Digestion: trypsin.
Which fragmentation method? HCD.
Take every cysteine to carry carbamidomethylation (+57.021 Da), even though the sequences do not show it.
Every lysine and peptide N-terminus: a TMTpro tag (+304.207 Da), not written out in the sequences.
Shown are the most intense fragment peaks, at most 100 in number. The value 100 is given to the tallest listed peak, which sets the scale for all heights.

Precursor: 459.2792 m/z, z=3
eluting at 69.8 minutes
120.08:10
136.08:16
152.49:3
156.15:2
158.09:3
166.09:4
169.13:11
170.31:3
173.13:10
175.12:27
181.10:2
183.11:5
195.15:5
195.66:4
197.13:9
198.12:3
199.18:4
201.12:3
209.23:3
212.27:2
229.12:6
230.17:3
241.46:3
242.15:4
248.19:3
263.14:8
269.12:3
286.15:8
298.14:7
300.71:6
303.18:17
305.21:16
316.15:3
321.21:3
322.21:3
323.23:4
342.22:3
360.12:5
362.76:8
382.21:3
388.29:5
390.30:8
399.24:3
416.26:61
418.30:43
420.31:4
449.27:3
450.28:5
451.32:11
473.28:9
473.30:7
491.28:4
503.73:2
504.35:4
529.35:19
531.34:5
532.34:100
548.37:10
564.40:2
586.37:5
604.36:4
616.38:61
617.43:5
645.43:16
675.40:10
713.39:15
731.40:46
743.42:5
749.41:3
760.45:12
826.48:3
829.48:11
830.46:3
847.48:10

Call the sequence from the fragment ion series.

The 3+ precursor at m/z 459.2792 corresponds to a neutral mass of 1374.816 Da.

From the C-terminus, the y series, with water plus one proton (19.018) as its origin:
y1 175.12: +156.10 = R
y2 303.18: +128.06 = Q
y3 416.26: +113.08 = L/I
y4 529.35: +113.09 = L/I
y5 616.38: +87.03 = S
y6 731.40: +115.02 = D
MH+ minus the last y ion: 644.42 = a gap that this step does not resolve

The b series is read from the N-terminus and starts from a proton (1.007):
b1 418.30: +417.29 = L/I with the terminal +304.21
b2 532.34: +114.04 = N
b3 645.43: +113.09 = L/I
b4 760.45: +115.02 = D
b5 847.48: +87.03 = S

We match the spectrum to LNIDSIIQR, calculated mass 1374.816 Da. The mass differences alone cannot distinguish L from I.

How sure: 0.99
Matched peaks:
m/z 158.09: y1-NH3
m/z 173.13: int SI-CO
m/z 175.12: y1
m/z 183.11: int SI-H2O
m/z 201.12: int SI
m/z 229.12: int ID
m/z 242.15: int IQ
m/z 286.15: y2-NH3
m/z 298.14: int IDS-H2O
m/z 303.18: y2
m/z 305.21: intact tag
m/z 316.15: int IDS
m/z 390.30: a1
m/z 399.24: y3-NH3
m/z 416.26: y3
m/z 418.30: b1
m/z 504.35: a2
m/z 529.35: y4
m/z 532.34: b2
m/z 616.38: y5
m/z 617.43: a3
m/z 645.43: b3
m/z 713.39: y6-H2O
m/z 731.40: y6
m/z 743.42: b4-NH3
m/z 760.45: b4
m/z 826.48: y7-H2O
m/z 829.48: b5-H2O
m/z 830.46: b5-NH3
m/z 847.48: b5